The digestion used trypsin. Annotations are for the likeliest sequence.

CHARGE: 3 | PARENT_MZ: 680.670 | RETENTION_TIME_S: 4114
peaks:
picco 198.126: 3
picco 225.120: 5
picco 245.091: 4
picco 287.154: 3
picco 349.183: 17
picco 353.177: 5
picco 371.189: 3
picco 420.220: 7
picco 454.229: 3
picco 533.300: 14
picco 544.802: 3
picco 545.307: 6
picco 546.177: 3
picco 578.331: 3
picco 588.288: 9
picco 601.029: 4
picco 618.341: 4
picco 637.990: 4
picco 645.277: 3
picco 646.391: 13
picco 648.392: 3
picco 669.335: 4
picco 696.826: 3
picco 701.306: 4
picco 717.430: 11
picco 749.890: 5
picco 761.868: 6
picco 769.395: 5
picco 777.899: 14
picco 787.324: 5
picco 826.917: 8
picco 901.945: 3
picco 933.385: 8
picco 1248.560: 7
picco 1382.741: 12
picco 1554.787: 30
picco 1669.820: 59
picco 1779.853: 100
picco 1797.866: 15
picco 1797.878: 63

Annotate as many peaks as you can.
1779.853 y16-H2O
1797.878 y16
1669.820 y15
1554.787 y14
349.183 y3
777.899 y14++
533.300 y5
646.391 y6
1382.741 y12
717.430 y7
420.220 y4
769.395 y14-NH3++
787.324 b7-H2O
353.177 b3-H2O
225.120 b2-H2O
618.341 y11++
371.189 b3
544.802 y10++

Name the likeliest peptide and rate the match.
EIQDGDFFKNEALLAAMK 0.99

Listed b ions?
b3.